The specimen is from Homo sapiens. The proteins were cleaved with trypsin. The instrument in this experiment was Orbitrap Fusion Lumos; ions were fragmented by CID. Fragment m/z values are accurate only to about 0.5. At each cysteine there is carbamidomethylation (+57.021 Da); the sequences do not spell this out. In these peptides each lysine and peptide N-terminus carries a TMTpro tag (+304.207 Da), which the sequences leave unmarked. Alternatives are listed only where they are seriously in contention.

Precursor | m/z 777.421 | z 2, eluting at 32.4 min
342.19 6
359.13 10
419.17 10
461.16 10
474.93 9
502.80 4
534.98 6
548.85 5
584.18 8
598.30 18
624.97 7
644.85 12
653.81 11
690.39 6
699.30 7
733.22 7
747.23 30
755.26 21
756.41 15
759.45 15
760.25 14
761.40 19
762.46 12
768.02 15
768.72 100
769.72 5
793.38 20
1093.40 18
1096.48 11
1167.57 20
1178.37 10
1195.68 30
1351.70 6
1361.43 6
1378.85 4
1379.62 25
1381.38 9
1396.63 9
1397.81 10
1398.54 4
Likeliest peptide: RGNETSFVPSR (98%)
Matched intensity: 55%
Protein match: Myosin-11 (MYH11, P35749)
Explained peaks: [(342.19, "y3-NH3"), (359.13, "y3"), (461.16, "b1"), (548.85, "b7²⁺"), (598.30, "b8²⁺"), (690.39, "b10²⁺"), (733.22, "a4"), (761.40, "b4"), (768.72, "precursor-H2O²⁺"), (793.38, "y7"), (1093.40, "y10"), (1096.48, "b7"), (1167.57, "a8"), (1195.68, "b8"), (1351.70, "a10"), (1379.62, "b10")]